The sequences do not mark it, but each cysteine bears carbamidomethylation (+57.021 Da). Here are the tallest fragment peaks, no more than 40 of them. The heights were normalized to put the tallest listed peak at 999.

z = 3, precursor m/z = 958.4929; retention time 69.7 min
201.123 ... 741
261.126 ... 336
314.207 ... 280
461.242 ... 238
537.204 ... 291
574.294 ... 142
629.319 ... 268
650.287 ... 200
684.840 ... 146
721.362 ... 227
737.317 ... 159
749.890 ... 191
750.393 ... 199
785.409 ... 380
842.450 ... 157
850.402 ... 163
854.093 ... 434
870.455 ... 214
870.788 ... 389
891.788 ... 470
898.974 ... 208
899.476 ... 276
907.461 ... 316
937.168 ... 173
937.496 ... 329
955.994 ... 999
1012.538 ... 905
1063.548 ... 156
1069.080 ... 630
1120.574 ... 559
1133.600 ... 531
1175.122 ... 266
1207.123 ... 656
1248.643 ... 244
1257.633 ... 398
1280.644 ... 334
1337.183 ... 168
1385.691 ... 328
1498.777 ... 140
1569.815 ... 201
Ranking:
- TVIM[Oxidation]M[Oxidation]ELINNIAIQHGGVSVFGGVGER [0.99]
Modifications: oxidation on M4 and oxidation on M5
Precursor error: -0.2 ppm
Protein: ATP synthase subunit beta (atpD, P26527)
Location: 169-195
Precursor neutral mass: 2872.457 Da
Order not fixed by the main ion series: T1-V2, N10-I11, G17-V18, S19-V20, G22-R27
Interpreted peaks:
ion	m/z
y6	574.29
y7	721.36
y9	907.46
y11	1063.55
y12	1120.57
y13	1257.63
y13++	629.32
y14	1385.69
y15	1498.78
y15++	749.89
y16	1569.82
y16++	785.41
y18++	898.97
y19++	955.99
y20++	1012.54
y21++	1069.08
y22++	1133.60
y23++	1207.12
y24++	1280.64
y24+++	854.09
y25++	1337.18
y25+++	891.79
b2	201.12
b3	314.21
b4	461.24
b6	737.32
b7	850.40
y14-NH3++	684.84
y23-CH4SO++	1175.12
b24-NH3++	1248.64
IM[Oxidation] internal	261.13
IM[Oxidation]M[Oxidation]E internal	537.20
y15++ M+1	750.39
y18++ M+1	899.48

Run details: The origin of the sample is Synechocystis sp. PCC 6803 substr. GT-S. Conditions of this sample: treatment: BS3 chemical cross-linking. Protease used: trypsin. For these measurements the instrument was Q Exactive HF.